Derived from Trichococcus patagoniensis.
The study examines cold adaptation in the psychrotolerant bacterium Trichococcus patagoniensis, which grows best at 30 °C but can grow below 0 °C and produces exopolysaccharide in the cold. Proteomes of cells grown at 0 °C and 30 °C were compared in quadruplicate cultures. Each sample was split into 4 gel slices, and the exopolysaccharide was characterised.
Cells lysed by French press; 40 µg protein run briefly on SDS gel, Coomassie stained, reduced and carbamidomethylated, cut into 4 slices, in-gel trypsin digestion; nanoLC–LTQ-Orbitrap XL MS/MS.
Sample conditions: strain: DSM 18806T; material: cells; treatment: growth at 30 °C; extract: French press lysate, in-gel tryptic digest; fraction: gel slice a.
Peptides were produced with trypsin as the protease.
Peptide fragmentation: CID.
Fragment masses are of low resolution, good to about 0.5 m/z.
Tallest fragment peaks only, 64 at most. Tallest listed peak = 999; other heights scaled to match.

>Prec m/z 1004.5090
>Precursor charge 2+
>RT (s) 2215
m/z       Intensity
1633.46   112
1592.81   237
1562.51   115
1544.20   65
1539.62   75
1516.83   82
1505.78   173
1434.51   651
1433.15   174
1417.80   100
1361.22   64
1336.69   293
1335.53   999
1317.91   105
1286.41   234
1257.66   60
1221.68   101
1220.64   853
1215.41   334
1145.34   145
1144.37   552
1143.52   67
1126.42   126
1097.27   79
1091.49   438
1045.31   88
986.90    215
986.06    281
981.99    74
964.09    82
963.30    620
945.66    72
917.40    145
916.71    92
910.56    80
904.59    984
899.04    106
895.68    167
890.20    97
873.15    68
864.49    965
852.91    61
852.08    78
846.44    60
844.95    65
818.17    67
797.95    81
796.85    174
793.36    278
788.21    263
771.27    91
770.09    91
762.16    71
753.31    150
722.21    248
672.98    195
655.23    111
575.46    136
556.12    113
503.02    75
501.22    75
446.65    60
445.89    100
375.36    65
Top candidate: AESQSAVDEKVAAFEASIR
Estimated confidence: confident
Mods: none | Chemical formula: C85H138N24O32 | Calculated mass: 2006.9909 Da | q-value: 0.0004 | From protein: Phosphoglucomutase (C8U37_106131, A0A2T5IMG8) | Position in protein: 552-570 | Neutral mass: 2007.003 Da
Peak labels:
445.89 y4
503.02 b5
556.12 b6-H2O
655.23 b7-H2O
672.98 b7
722.21 y6
753.31 y14++
770.09 b8-H2O
771.27 b8-NH3
788.21 b8
793.36 y7
796.85 y15++
846.44 y8-H2O
864.49 y8
904.59 y17++
917.40 b9 or b18++
963.30 y9
1045.31 b10
1091.49 y10
1126.42 b11-H2O
1144.37 b11
1145.34 b11 iso1
1215.41 b12
1220.64 y11
1221.68 y11 iso1
1286.41 b13
1335.53 y12
1336.69 y12 iso1
1434.51 y13
1505.78 y14
1562.51 b15
1592.81 y15
1633.46 b16